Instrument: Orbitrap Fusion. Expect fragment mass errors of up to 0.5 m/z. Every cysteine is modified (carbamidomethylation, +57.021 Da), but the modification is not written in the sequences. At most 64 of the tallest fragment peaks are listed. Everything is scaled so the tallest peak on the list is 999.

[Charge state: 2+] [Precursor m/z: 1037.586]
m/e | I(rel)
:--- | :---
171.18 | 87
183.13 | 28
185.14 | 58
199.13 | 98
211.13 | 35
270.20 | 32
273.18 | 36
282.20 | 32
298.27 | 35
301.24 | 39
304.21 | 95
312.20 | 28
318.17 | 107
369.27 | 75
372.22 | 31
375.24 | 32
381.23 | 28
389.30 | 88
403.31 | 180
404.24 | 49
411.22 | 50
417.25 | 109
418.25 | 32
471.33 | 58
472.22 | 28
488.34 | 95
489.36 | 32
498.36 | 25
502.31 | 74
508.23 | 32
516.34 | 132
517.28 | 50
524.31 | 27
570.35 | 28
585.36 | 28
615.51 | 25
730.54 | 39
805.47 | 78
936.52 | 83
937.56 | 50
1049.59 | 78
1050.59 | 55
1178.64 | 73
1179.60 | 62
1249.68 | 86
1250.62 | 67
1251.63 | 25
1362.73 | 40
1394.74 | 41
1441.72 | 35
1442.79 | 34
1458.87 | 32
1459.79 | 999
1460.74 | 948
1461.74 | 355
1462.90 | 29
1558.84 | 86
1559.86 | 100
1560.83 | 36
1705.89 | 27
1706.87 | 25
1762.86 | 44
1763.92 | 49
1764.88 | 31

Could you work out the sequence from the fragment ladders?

The precursor ion at m/z 1037.586 carries charge 2+, so its neutral mass is 2073.157 Da.

y series, read from the C-terminus, starting from water plus a proton (19.018):
y? 185.14: +166.12 = a gap that this step does not resolve
y? 298.27: +113.13 = L/I
y? 585.36: +287.09 = a gap that could be M + R, or T + W
y? 805.47: +220.11 = a gap that could be G + Y
y? 936.52: +131.05 = M
y? 1049.59: +113.07 = L/I
y? 1178.64: +129.05 = E
y? 1249.68: +71.04 = A
y? 1362.73: +113.05 = L/I
y? 1459.79: +97.06 = P
y? 1558.84: +99.05 = V
y? 1705.89: +147.05 = F
y? 1762.86: +56.97 = G
How far from the last y ion to MH+? 311.30 = a gap that this step does not resolve

In the b series, reading runs from the N-terminus and begins at a proton (1.007):
b2 199.13: +198.12 = a gap that could be P + T, or V + V
b3 312.20: +113.07 = L/I
b4 369.27: +57.07 = G
b5 516.34: +147.07 = F
b6 615.51: +99.17 = V

From these steps alone: <198.12>LGFVPLAELM<220.11><287.09>L<166.12>. Read L as L or I.

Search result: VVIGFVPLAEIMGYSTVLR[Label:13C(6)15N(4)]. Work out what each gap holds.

VV weighs 198.137, for the gap of 198.12.
GY weighs 220.085, for the gap of 220.11.
STV weighs 287.148, for the gap of 287.09.
R[Label:13C(6)15N(4)] weighs 166.109, for the gap of 166.12.
The peptide's calculated mass is 2073.157 Da.

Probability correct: 99%
Peaks accounted for:
171.18	a2
185.14	y1
199.13	b2
298.27	y2
312.20	b3
369.27	b4
488.34	a5
516.34	b5
517.28	b5 iso1
585.36	y5
615.51	b6
805.47	y7
936.52	y8
937.56	y8 iso1
1049.59	y9
1050.59	y9 iso1
1178.64	y10
1179.60	y10 iso1
1249.68	y11
1250.62	y11 iso1
1362.73	y12
1441.72	y13-H2O
1459.79	y13
1460.74	y13 iso1
1558.84	y14
1559.86	b15-NH3
1560.83	b15-NH3 iso1
1705.89	y15
1706.87	y15 iso1
1762.86	y16
1763.92	y16 iso1